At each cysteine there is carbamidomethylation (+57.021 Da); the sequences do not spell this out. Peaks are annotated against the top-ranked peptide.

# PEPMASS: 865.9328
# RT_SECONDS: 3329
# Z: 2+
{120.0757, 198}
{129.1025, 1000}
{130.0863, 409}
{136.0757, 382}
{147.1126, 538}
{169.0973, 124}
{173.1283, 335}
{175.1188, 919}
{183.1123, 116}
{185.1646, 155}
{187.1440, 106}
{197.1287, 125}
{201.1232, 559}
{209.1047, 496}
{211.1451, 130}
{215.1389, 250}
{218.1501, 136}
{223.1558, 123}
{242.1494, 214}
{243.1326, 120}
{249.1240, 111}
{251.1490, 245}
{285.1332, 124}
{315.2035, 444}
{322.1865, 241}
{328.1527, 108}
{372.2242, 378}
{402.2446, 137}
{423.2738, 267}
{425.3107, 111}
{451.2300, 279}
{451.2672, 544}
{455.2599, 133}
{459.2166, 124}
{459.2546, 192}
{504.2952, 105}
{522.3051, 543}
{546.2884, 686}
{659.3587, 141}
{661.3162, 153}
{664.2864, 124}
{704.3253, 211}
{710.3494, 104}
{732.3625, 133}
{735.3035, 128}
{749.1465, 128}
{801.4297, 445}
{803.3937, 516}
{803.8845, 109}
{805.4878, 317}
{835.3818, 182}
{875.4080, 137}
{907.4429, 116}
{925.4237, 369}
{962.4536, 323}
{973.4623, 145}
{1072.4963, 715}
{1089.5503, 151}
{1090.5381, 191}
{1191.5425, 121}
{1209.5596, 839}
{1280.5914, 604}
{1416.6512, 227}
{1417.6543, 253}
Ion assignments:
- y1 +K, 147.1126
- y2 +A, 218.1501
- y3 +P, 315.2035
- y4 +G, 372.2242
- y5 +S, 459.2546
- y6 +S, 546.2884
- y7 +D, 661.3162
- y9 +TY, 925.4237
- y10 +F, 1072.4963
- y11 +H, 1209.5596
- y12 +A, 1280.5914
- y13 +H, 1417.6543
- b2 +SI, 201.1232
- b4 +IH, 451.2672
- b5 +A, 522.3051
- b6 +H, 659.3587
- b13, 1416.6512
- y1-H2O, 129.1025
- y1-NH3, 130.0863
- y11-H2O, 1191.5425
- b2-H2O, 183.1123
- b5-H2O, 504.2952
- a2, 173.1283
- a4, 423.2738
- int PA, 169.0973
- int HA, 209.1047
- int IH-CO, 223.1558
- int FT, 249.1240
- int IH, 251.1490
- int HF, 285.1332
- int IHA, 322.1865
- Y immonium, 136.0757
Candidates:
1. SIIHAHFTYDSSGPAK - 90%
Modifications: none | Error: +5.0 ppm | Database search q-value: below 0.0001 | Source protein: LLGL domain-containing protein (A0A5K4FD99) | Protein positions: 816-831 | Species: Schistosoma mansoni | Neutral mass: 1729.851 Da | Order taken from the database: S1-I2, T8-Y9

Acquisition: The sample under study is from Schistosoma mansoni. Sample details: material: male posterior third (back end); time: adult, 45 days after mouse infection; sex: male. Enzyme used for proteolysis: trypsin.